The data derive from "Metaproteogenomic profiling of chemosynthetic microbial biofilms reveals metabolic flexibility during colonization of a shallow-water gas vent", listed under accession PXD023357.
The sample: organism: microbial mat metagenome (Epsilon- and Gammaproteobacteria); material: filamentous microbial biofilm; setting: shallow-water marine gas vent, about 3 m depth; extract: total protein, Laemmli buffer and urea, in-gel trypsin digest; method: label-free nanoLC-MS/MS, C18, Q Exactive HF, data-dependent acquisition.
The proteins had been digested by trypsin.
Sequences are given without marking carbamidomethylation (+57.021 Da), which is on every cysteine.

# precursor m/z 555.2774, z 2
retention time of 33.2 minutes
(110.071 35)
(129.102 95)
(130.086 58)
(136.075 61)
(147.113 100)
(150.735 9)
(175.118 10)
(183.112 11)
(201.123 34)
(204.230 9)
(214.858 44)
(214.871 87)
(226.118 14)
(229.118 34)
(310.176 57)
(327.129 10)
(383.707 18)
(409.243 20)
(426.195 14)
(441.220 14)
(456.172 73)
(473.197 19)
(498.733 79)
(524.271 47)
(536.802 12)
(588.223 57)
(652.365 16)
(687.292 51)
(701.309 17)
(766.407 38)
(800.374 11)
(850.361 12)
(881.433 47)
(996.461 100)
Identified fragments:
147.113,y1 +K
310.176,y2 +Y
409.243,y3 +V
524.271,y4 +D
652.365,y5 +K
766.407,y6 +N
383.707,y6(2+)
881.433,y7 +D
441.220,y7(2+)
996.461,y8 +D
498.733,y8(2+)
229.118,b2 +ID
701.309,b6
800.374,b7 +V
129.102,y1-H2O
130.086,y1-NH3
201.123,a2
473.197,int DDNK
136.075,immonium Y
Likeliest peptide: IDDNKDVYK
Assignment confidence: almost certain, 99%
Modified residues: none; Molecular formula: C48H76N12O18; Theoretical neutral mass: 1108.5401 Da; Precursor error: +0.2 ppm; Explained intensity: 66%